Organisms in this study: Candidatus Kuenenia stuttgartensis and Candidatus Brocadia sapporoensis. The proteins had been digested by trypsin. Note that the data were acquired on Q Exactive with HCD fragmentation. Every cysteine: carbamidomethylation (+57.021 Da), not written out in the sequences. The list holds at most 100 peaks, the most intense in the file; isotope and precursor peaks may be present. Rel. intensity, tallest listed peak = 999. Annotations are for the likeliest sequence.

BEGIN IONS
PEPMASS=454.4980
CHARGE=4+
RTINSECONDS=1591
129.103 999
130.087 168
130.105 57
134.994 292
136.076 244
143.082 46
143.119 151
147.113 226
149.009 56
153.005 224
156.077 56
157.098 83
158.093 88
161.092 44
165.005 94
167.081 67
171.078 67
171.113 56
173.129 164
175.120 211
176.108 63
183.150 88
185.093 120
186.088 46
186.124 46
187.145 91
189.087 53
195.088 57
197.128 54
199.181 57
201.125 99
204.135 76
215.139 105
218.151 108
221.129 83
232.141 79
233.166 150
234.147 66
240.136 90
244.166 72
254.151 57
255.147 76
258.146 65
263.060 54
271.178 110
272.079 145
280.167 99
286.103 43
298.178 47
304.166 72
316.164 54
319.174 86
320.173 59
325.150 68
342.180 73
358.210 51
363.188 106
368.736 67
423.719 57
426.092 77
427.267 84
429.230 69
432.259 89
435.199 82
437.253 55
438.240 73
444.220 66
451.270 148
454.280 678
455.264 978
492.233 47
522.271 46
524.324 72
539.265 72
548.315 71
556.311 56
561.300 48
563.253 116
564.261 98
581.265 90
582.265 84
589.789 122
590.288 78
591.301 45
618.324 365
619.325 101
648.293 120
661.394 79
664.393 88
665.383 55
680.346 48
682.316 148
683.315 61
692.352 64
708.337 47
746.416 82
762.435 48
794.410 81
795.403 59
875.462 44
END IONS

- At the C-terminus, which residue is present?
  Arginine (R)

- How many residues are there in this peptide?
  Length: 17 residues.

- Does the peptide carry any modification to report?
  No, none to report.

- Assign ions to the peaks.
  - y1+, 175.120
- y2+, 232.141
- y3+, 319.174
- y4+, 432.259
- y5+, 561.300
- y6+, 618.324
- y7+, 746.416
- y8+, 875.462
- y8++, 438.240
- y10++, 539.265
- y11++, 589.789
- b4+, 427.267
- b5+, 524.324
- y1-NH3+, 158.093
- y8-H2O++, 429.230
- b5-NH3++, 254.151
- y11++ isotope, 590.288
- y6+ isotope, 619.325

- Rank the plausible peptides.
  1. IKGQPLTSDEKGEISGR [almost certain, 99%]

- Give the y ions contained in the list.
  y1, y2, y3, y4, y5, y6, y7, y8, y10 and y11.

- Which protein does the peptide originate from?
  Uncharacterized protein (KsCSTR_12350, Q1PY78, Kuenenia stuttgartiensis), residues 256 to 272.

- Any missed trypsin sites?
  2 missed: after K2 and K11.